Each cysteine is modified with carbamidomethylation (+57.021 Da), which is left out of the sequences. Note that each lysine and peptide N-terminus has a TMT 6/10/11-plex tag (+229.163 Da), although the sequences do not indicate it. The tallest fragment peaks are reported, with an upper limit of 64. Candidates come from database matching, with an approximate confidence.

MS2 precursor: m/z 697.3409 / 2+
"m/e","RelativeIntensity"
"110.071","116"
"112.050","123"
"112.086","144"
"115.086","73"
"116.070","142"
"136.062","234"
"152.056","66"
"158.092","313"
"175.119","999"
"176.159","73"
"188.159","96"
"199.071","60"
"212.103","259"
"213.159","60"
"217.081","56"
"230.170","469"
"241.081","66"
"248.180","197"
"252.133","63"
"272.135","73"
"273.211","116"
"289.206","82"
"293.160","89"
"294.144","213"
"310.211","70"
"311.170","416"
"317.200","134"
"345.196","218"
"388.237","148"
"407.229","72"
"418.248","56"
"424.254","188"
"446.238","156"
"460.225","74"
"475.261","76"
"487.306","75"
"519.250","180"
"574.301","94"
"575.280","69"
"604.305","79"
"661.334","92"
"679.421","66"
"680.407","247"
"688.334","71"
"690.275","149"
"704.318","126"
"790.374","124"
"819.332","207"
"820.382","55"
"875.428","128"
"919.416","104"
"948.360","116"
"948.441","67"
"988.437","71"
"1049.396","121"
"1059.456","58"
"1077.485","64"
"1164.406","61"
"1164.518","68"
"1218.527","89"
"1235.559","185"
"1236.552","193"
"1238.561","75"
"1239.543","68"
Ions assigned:
- y_1, 175.119
- y_4, 388.237
- y_5, 475.261
- y_6, 604.305
- y_8, 820.382
- y_9, 948.441
- y_10, 1077.485
- b_1, 317.200
- b_2, 446.238
- b_3, 574.301
- b_4, 661.334
- b_5, 790.374
- b_6, 919.416
- y_1-NH3, 158.092
- y_3-NH3, 272.135
- y_6-NH3²⁺, 294.144
- y_10-H2O, 1059.456
- b_7-H2O, 988.437
- a_1, 289.206
- a_2, 418.248
- precursor-H2O²⁺, 688.334
- immonium R-NH3, 112.086
- whole tag, 230.170
Candidates, best first:
#1 SEQSEESVGGR (99%)
Chemical formula: C52[13C]4H93N16[15N]O24; Calculated mass: 1392.6684 Da; Mass error: -0.8 ppm; Matched intensity: 42%; Bond coverage: 8 of 10; Cleavage: one end was not made by the enzyme; Order taken from the database: V8-G10

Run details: Organism(s): Homo sapiens. The sample: strain: MIA PaCa-2; material: cells. The sample was digested using trypsin. The instrument in this experiment was Q Exactive.